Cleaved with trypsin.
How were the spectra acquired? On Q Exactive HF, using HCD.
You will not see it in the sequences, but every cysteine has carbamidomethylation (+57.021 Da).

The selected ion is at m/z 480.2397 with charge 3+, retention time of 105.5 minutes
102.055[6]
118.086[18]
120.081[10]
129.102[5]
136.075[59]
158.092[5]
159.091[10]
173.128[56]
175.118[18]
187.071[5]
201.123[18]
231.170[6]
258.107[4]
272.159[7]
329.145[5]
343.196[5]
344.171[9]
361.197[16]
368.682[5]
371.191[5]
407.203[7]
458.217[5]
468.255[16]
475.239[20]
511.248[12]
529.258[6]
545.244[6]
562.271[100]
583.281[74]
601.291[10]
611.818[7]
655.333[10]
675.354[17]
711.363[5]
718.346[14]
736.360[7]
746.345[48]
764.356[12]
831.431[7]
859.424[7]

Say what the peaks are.
  175.118 y1 +R
  361.197 y2 +W
  475.239 y3 +N
  562.271 y4 +S
  675.354 y5 +L
  611.818 y9^2
  655.333 y10^2 +S
  601.291 b5
  764.356 b6 +Y
  158.092 y1-NH3
  344.171 y2-NH3
  458.217 y3-NH3
  545.244 y4-NH3
  468.255 b4-H2O
  583.281 b5-H2O
  746.345 b6-H2O
  859.424 b7-H2O
  102.055 a1
  736.360 a6
  173.128 internal-SI-CO
  201.123 internal-SI
  136.075 imm Y
  159.091 imm W

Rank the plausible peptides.
ESIRDYLSNWR 99%

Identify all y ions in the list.
y1, y2, y3, y4, y5, y9 and y10.

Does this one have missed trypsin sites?
n = 1; after R4.

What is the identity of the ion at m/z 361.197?
m/z 361.197 corresponds to y2, i.e. the last 2 residues (WR), charge 1+.

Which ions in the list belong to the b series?
b5 and b6.